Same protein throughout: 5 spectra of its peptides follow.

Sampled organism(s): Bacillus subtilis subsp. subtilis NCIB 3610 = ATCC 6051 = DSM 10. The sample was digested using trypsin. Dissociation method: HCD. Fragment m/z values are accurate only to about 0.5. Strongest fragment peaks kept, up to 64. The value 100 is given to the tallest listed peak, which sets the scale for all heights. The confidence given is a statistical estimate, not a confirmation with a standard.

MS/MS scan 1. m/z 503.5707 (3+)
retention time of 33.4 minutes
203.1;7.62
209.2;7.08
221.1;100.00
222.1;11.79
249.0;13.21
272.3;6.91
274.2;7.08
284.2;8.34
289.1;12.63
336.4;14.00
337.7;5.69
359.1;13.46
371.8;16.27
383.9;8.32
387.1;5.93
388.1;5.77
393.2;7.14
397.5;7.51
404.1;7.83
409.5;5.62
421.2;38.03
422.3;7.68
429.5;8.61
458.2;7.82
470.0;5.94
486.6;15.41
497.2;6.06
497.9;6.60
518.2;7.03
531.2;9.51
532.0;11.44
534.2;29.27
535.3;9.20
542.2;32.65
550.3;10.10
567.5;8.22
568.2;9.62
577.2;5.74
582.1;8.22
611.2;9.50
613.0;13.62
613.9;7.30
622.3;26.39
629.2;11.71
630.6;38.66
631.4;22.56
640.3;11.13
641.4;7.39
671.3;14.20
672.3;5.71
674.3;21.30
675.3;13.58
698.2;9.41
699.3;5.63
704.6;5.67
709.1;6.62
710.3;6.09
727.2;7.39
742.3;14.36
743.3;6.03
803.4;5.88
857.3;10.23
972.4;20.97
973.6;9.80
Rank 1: TFC[Carbamidomethyl]QDDAHIFVR 99%
What each peak is: 221.1 [a2]; 249.0 [b2]; 274.2 [y2]; 336.4 [y5++]; 371.8 [y6++]; 421.2 [y3]; 422.3 [y3 isotope]; 429.5 [y7++]; 486.6 [y8++]; 534.2 [y4]; 535.3 [y4 isotope]; 542.2 [y9-H2O++ or y9-NH3++]; 630.6 [y10++]; 671.3 [y5]; 672.3 [y5 isotope]; 742.3 [y6]; 743.3 [y6 isotope]; 857.3 [y7]; 972.4 [y8]; 973.6 [y8 isotope]

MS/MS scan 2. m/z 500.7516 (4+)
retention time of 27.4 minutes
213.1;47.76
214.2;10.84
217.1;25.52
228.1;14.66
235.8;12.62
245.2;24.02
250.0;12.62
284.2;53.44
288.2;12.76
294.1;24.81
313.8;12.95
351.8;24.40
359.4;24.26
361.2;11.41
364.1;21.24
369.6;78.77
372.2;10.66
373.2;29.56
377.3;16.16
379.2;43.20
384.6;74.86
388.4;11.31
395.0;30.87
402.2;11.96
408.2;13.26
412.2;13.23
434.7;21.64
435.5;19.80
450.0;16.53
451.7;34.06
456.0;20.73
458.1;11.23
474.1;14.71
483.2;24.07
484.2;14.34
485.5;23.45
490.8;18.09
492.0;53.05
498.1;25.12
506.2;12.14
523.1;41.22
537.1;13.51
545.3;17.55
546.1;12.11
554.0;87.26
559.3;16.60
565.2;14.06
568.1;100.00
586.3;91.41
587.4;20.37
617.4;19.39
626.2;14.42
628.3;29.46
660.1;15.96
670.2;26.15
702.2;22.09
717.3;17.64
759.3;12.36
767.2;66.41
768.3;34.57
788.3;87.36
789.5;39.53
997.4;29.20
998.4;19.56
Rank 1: RFGHQQNEHVPFQTFK 99%
What each peak is: 294.1 [y2]; 361.2 [b3]; 395.0 [y3]; 434.7 [b7++]; 498.1 [b4]; 523.1 [y4]; 568.1 [b9++]; 617.4 [b10++]; 626.2 [b5]; 670.2 [y5]; 767.2 [y6]; 768.3 [y6 isotope]; 997.4 [b8]; 998.4 [b8 isotope]

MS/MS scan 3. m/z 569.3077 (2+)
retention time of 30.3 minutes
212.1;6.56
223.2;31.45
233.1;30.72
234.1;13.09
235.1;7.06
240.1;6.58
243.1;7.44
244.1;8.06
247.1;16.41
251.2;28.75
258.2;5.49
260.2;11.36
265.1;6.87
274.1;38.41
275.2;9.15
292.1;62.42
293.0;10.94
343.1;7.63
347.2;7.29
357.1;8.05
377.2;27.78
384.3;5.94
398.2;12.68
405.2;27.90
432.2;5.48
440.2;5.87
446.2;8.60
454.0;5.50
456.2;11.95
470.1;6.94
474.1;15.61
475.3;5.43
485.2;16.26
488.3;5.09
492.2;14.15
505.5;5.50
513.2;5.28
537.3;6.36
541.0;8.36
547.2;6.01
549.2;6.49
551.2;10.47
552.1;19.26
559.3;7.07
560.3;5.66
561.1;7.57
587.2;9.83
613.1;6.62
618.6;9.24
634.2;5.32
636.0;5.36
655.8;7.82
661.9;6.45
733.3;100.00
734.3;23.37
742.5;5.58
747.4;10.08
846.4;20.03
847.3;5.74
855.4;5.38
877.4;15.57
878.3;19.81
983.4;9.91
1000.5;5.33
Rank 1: GPHLPSTGMIK 99%
What each peak is: 243.1 [y2-NH3]; 260.2 [y2]; 274.1 [b3-H2O]; 292.1 [b3]; 377.2 [a4]; 405.2 [b4]; 492.2 [y9++]; 541.0 [y10++]; 549.2 [y5]; 733.3 [y7]; 734.3 [y7 isotope]; 747.4 [b8]; 846.4 [y8]; 847.3 [y8 isotope]; 878.3 [b9]; 983.4 [y9]

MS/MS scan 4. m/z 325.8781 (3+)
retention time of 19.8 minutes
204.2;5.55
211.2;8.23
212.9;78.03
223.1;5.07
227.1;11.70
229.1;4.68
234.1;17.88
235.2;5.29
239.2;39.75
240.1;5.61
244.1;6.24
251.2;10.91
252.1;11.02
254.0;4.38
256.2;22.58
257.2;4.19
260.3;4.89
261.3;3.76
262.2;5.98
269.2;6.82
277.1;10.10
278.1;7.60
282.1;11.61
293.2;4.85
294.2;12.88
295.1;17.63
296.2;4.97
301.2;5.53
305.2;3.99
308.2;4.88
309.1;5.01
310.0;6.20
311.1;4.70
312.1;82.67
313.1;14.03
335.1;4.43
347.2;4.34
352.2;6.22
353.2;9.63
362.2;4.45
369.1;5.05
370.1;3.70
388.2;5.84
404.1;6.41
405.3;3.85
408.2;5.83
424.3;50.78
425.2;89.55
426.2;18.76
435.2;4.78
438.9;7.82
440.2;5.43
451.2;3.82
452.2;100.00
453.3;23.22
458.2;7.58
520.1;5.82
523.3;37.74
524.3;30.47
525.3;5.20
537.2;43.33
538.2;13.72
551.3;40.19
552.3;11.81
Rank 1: VRPVVIHR 99%
What each peak is: 227.1 [b4++]; 256.2 [b2]; 295.1 [y2-NH3]; 312.1 [y2]; 353.2 [b3]; 425.2 [y3]; 426.2 [y3 isotope]; 452.2 [b4]; 453.3 [b4 isotope]; 551.3 [b5]; 552.3 [b5 isotope]

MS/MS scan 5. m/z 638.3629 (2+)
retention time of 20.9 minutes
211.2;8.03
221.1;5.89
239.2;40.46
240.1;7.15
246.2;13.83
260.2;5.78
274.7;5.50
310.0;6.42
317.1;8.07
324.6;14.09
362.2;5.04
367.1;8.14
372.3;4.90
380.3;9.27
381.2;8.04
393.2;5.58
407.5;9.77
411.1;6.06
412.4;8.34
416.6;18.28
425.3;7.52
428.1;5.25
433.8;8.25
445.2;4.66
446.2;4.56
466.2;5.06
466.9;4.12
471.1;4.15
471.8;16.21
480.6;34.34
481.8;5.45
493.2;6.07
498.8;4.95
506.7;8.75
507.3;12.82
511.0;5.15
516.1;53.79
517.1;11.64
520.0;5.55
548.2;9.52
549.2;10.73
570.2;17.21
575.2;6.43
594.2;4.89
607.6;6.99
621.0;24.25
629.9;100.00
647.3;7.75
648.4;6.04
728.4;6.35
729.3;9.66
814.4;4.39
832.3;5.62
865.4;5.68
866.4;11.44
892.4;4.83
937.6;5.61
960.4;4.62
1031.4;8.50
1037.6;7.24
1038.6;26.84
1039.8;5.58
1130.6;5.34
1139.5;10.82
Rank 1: HTTAHVLAQAVK 99%
What each peak is: 211.2 [a2]; 221.1 [b2-H2O]; 239.2 [b2]; 246.2 [y2]; 317.1 [y3]; 393.2 [b4-H2O]; 411.1 [b4]; 445.2 [y4]; 480.6 [b9++]; 516.1 [y5]; 517.1 [y5 isotope]; 548.2 [b5]; 570.2 [y11++]; 647.3 [b6]; 728.4 [y7]; 865.4 [y8]; 1037.6 [y10]

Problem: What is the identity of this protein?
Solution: Threonine--tRNA ligase 2 (thrZ, P18256).

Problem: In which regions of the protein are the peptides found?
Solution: HTTAHVLAQAVK (76-87), GPHLPSTGMIK (186-196), TFCQDDAHIFVR (380-391), VRPVVIHR (506-513), RFGHQQNEHVPFQTFK (611-626).

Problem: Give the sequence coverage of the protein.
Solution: The peptides cover 59 of the 638 residues, i.e. 9%.